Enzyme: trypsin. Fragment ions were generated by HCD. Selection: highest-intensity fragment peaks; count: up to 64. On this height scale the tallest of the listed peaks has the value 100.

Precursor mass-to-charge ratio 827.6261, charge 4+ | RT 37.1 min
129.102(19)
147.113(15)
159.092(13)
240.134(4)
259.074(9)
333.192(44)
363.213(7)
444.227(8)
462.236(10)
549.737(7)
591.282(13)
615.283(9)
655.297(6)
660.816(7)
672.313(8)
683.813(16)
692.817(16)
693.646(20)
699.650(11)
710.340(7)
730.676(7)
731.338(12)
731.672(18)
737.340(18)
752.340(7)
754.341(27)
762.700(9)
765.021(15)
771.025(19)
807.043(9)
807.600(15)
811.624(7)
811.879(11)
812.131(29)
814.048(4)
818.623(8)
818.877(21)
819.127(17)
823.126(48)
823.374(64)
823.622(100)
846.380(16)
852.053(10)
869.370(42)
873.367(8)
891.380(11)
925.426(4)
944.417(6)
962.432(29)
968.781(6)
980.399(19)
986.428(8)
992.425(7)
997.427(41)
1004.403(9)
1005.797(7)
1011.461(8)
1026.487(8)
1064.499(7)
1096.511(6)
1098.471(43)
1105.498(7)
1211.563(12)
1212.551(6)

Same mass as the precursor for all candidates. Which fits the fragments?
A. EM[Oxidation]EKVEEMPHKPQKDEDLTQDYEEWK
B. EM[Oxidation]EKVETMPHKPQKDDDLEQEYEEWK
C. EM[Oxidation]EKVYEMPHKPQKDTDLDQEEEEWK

Result: A, EM[Oxidation]EKVEEMPHKPQKDEDLTQDYEEWK. Counting the matched b and y ions gives 22 for A, 9 for B and 6 for C.

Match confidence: confident, 99%
Labelled peaks:
823.622,prec-NH3^4+i
823.374,prec-NH3^4
823.126,prec-H2O^4
333.192,y2
1098.471,y8
869.370,y6
997.427,y7
812.131,prec-CH4SO^4+2i
962.432,y15^2
754.341,y5
771.025,b19^3
980.399,y7-NH3
129.102,y1-H2O
737.340,b18^3
683.813,b11-H2O^2
692.817,b11^2
147.113,y1
591.282,y4
159.092,imm. W
1211.563,y9
699.650,b17^3
891.380,b7
811.879,prec-CH4SO^4+i
462.236,y3
852.053,b21^3
259.074,b2-H2O
762.700,y18^3
1004.403,b8-H2O
615.283,b5-H2O
873.367,b7-H2O
444.227,y3-H2O
1026.487,y16^2
363.213,int(PHK)
811.624,prec-CH4SO^4
992.425,b24^3
549.737,y8^2
1105.498,b18^2
1096.511,b18-H2O^2
925.426,y22^3